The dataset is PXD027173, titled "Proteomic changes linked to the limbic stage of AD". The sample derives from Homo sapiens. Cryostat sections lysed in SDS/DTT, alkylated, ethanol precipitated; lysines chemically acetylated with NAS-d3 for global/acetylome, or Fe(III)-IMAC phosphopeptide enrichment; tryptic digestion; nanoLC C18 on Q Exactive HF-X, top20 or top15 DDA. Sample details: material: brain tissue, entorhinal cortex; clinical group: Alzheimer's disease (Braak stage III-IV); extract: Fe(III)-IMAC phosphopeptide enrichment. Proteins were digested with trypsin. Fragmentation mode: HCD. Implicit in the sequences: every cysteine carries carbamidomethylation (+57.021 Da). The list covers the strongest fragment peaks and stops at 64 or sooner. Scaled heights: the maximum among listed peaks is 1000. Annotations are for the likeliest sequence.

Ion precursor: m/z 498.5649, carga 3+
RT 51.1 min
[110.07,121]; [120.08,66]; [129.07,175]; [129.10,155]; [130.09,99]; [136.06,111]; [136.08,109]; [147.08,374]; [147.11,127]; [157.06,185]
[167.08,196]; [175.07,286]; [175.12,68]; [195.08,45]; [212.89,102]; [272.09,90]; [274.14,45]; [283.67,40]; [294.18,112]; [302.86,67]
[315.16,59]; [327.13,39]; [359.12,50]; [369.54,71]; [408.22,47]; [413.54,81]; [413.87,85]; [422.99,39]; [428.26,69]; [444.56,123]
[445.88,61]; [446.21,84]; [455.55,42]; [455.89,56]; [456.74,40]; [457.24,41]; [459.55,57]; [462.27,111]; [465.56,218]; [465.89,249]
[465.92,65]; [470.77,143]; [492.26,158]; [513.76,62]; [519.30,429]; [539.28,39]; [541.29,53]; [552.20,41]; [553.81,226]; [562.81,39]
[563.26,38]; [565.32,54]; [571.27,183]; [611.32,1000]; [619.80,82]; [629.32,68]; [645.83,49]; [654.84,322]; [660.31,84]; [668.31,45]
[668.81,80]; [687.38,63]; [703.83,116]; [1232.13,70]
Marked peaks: 120.08 (Imm-F); 129.10 (y1-H2O); 130.09 (y1-NH3); 147.08 (a2); 147.11 (y1); 157.06 (b2-H2O); 175.07 (b2); 272.09 (b3-H2O); 294.18 (y2); 359.12 (b4-H3PO4); 462.27 (y4); 470.77 (y8++); 519.30 (y9++); 553.81 (y10-H3PO4++); 611.32 (y11-H3PO4++); 654.84 (y12-H3PO4++); 660.31 (y11++); 687.38 (y6); 703.83 (y12++)
Sequence: SSDS[Phospho]PPRPQPAFK
Conf.: 99%
Matched intensity: 52%; Backbone bonds with an ion: 8 of 12; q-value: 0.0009; Observed mass: 1492.673 Da; Residues the ladder does not order: D3-S4, P6-R7, P8-Q9, P10-A11